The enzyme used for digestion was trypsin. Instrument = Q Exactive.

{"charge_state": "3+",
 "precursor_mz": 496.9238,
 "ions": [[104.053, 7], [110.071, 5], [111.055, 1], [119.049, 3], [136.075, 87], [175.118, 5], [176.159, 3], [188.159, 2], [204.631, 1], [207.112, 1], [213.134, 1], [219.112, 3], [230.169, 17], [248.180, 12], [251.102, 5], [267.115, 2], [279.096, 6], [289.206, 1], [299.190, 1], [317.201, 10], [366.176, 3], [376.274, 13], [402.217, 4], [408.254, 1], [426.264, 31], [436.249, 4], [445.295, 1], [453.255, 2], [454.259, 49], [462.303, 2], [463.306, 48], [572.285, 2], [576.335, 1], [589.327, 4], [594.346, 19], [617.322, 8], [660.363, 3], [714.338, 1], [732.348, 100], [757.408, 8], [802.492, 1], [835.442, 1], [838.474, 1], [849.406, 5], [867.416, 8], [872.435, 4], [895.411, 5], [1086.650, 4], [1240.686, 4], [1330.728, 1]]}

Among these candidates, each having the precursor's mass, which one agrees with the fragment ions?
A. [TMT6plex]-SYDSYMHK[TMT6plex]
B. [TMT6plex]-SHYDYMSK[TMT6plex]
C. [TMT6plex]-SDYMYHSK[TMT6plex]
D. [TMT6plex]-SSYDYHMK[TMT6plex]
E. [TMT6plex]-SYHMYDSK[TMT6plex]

B ([TMT6plex]-SHYDYMSK[TMT6plex]).

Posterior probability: 99%
Peak identities: 376.274 y1; 463.306 y2; 594.346 y3; 757.408 y4; 872.435 y5; 317.201 b1; 454.259 b2; 617.322 b3; 732.348 b4; 895.411 b5; 445.295 y2-18; 576.335 y3-18; 436.249 b2-18; 714.338 b4-18; 289.206 a1; 426.264 a2; 589.327 a3; 867.416 a5; 251.102 internal YD-28; 279.096 internal YD; 104.053 immonium M; 110.071 immonium H; 136.075 immonium Y; 230.169 cleaved tag